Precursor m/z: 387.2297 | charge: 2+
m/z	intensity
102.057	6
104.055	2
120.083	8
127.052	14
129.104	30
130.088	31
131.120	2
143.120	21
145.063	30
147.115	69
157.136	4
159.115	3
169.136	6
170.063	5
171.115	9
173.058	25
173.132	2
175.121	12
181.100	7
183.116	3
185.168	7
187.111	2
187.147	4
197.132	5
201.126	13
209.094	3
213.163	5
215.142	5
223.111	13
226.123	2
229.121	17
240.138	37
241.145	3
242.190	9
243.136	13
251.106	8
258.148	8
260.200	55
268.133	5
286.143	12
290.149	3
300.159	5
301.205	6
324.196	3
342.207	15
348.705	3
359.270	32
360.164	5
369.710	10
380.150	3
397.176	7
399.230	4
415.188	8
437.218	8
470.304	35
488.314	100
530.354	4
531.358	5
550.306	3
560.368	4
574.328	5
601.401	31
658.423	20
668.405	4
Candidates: {"DGLEVLK": "99%"}
Chemical formula: C34H60N8O12
Calculated monoisotopic mass: 772.4331 Da
Precursor error: +15.2 ppm
Backbone bonds with an ion: 6 of 6
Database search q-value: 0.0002
Observed mass: 772.445 Da
Peak labels:
  488.314 y4
  147.115 y1
  260.200 y2
  470.304 y4-18
  359.270 y3
  601.401 y5
  130.088 y1-17
  145.063 a2
  129.104 y1-18
  173.058 b2
  143.120 int(GL-28)
  658.423 y6
  229.121 int(EV)
  342.207 int(LEV)
  201.126 int(EV-28)
  243.136 int(LE)
  286.143 b3
  171.115 int(GL)
  242.190 y2-18
  258.148 a3
  415.188 b4
  185.168 int(VL-28)
  397.176 b4-18
  301.205 y5^2
  102.057 immonium E
  268.133 b3-18
  215.142 int(LE-28)
  300.159 int(GLE)
  213.163 int(VL)
  399.230 int(GLEV)
  324.196 int(LEV-18)

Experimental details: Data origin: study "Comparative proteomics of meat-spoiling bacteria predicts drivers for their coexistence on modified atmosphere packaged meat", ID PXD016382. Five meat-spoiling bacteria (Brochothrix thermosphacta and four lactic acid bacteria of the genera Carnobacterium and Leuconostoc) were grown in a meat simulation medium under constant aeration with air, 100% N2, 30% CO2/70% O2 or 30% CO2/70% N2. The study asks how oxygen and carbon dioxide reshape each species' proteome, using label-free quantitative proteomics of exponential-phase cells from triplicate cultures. Sample conditions: material: bacterial cells; medium: meat simulation medium; time: exponential growth phase. Peptides were generated by digestion with trypsin. Peptides were fragmented with HCD and the spectra were recorded on Q Exactive HF-X.